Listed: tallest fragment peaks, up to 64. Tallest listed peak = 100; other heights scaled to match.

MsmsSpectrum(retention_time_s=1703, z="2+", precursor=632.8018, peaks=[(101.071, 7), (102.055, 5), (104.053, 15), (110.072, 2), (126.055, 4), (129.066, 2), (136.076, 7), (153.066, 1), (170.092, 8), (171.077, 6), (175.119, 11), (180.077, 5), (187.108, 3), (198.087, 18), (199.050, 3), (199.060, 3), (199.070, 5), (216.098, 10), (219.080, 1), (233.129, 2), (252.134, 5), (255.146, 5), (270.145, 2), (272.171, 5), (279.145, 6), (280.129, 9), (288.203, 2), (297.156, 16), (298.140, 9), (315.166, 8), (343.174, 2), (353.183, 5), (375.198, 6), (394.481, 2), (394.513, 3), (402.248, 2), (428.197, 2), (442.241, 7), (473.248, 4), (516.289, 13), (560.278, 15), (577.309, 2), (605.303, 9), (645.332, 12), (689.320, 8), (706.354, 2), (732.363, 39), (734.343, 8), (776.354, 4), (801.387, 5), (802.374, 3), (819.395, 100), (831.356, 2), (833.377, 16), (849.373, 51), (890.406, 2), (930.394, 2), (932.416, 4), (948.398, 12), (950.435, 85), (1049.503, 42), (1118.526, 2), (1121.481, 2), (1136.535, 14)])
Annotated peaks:
| m/z | ion |
|---|---|
| 175.119 | y1 +R |
| 288.203 | y2 +L |
| 402.248 | y3 +N |
| 516.289 | y4 +N |
| 645.332 | y5 +E |
| 732.363 | y6 +S |
| 819.395 | y7 +S |
| 950.435 | y8 +M |
| 1049.503 | y9 +V |
| 1136.535 | y10 +S |
| 216.098 | b2 +QS |
| 315.166 | b3 +V |
| 801.387 | y7-H2O |
| 802.374 | y7-NH3 |
| 1118.526 | y10-H2O |
| 198.087 | b2-H2O |
| 199.070 | b2-NH3 |
| 297.156 | b3-H2O |
| 298.140 | b3-NH3 |
| 428.197 | b4-H2O |
| 101.071 | a1 |
| 187.108 | int. SV |
| 219.080 | int. MS |
| 102.055 | Imm-E |
| 104.053 | Imm-M |
Match: QSVMSSENNLR - almost certain, 99%
Modified residues: none
Chemical formula: C49H85N17O20S
Mass error: +1.0 ppm
Explained intensity: 64%
Cleavages seen: 10 of 10
Another precursor seems to contribute: RGEVYEDVDGSESSNPR, 3+, precursor 632.62. Ions: y2 272.171, b3 343.174, b4 442.241, y4 473.248, y5 560.278, b5 605.303, y6 689.320, b6 734.343, y7 776.354, y8 833.377, b7 849.373, y9 948.398

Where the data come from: This sample is of Schistosoma mansoni origin. The digestion used trypsin.